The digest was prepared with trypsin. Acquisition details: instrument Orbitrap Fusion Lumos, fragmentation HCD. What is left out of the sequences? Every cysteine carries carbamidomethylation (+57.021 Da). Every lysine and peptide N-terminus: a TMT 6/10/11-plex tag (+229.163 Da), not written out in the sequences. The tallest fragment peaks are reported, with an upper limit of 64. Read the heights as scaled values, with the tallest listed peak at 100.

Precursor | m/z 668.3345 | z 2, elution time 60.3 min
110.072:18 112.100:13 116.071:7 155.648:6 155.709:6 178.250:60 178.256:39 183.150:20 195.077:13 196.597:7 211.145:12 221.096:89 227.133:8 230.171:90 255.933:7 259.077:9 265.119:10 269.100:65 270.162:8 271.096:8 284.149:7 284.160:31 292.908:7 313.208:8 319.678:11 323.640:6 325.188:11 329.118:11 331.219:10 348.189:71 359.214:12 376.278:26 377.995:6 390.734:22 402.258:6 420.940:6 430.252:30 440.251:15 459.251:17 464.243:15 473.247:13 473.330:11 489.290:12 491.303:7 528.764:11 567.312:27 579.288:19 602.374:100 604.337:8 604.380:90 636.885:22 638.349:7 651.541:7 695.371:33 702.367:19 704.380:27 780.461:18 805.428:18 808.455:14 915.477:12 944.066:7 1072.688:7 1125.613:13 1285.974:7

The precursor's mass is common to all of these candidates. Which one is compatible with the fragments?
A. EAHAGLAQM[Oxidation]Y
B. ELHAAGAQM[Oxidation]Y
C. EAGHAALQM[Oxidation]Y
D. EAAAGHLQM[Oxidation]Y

A
Counting the matched b and y ions gives 9 for A, 4 for B, 6 for C and 4 for D.

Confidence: 0.99
Peaks accounted for: 230.171 = whole tag; 348.189 = b5(2+); 695.371 = b5; 430.252 = b2; 567.312 = b3; 110.072 = immonium H; 780.461 = a6; 440.251 = b7(2+); 808.455 = b6; 359.214 = b1; 329.118 = y2; 331.219 = a1; 265.119 = y2-CH4SO; 638.349 = b4; 402.258 = a2